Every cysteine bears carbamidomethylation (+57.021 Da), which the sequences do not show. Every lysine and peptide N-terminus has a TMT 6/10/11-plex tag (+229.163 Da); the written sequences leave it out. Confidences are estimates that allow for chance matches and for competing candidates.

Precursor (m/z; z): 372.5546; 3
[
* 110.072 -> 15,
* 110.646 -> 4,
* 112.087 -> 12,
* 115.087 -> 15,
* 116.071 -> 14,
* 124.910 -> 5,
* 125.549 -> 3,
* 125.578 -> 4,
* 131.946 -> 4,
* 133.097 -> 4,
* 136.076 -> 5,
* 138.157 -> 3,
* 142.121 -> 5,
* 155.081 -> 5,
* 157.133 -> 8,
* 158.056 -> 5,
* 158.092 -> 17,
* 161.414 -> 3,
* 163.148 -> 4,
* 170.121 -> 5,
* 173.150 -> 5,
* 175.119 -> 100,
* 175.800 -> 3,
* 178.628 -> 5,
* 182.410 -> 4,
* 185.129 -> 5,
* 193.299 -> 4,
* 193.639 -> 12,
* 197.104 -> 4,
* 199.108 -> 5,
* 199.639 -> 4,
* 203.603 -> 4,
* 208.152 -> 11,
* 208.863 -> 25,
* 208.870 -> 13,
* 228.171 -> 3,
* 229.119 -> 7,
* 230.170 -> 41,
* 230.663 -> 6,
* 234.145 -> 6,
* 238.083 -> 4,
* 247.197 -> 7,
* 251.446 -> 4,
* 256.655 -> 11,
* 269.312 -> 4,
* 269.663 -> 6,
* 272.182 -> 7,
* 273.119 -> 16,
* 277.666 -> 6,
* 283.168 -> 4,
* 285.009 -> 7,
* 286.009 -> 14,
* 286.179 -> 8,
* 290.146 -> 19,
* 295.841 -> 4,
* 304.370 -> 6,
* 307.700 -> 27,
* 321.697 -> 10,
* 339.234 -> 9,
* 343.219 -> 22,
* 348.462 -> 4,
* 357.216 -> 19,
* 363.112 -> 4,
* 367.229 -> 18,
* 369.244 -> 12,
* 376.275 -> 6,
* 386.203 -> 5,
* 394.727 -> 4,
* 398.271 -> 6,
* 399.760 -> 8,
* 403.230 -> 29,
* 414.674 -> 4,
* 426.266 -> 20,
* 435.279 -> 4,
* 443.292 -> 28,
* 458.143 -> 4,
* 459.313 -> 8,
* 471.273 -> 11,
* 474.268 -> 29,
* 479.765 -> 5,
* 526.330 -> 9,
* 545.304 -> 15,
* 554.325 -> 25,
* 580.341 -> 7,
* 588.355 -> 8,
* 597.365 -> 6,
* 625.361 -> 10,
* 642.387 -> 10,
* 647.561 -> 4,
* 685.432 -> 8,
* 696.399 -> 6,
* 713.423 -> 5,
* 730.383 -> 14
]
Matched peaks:
m/z 175.119: y1 +R
m/z 290.146: y2 +D
m/z 403.230: y3 +L
m/z 474.268: y4 +A
m/z 545.304: y5 +A
m/z 730.383: y7 +GQ
m/z 193.639: b1++ +R
m/z 443.292: b2 +G
m/z 286.179: b3++ +Q
m/z 642.387: b4 +A
m/z 321.697: b4++
m/z 713.423: b5 +A
m/z 357.216: b5++
m/z 471.273: b7++ +LD
m/z 158.092: y1-NH3
m/z 273.119: y2-NH3
m/z 386.203: y3-NH3
m/z 426.266: b2-NH3
m/z 554.325: b3-NH3
m/z 277.666: b3-NH3++
m/z 625.361: b4-NH3
m/z 696.399: b5-NH3
m/z 685.432: a5
m/z 157.133: internal AL-CO
m/z 185.129: internal AL
m/z 229.119: internal LD
m/z 112.087: imm(R-NH3)
m/z 230.170: intact tag
Possible sequences:
  RGQAALDR | 0.99
PTMs: only the fixed ones | Elemental formula: C43[13C]4H83N16[15N]O14 | Monoisotopic mass: 1114.6410 Da | Error: +0.9 ppm | Source protein: Large ribosomal subunit protein uL13 (RPL13A, P40429) | Observed mass: 1114.642 Da | Order not shown by the fragments: none

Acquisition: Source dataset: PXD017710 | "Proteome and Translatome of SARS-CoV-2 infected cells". Sample source (organism): Homo sapiens. Recorded for this sample: run type: fraction series; material: cells; fraction: 3. The sample was digested using trypsin. The spectra come from Q Exactive HF, and fragmentation was by HCD.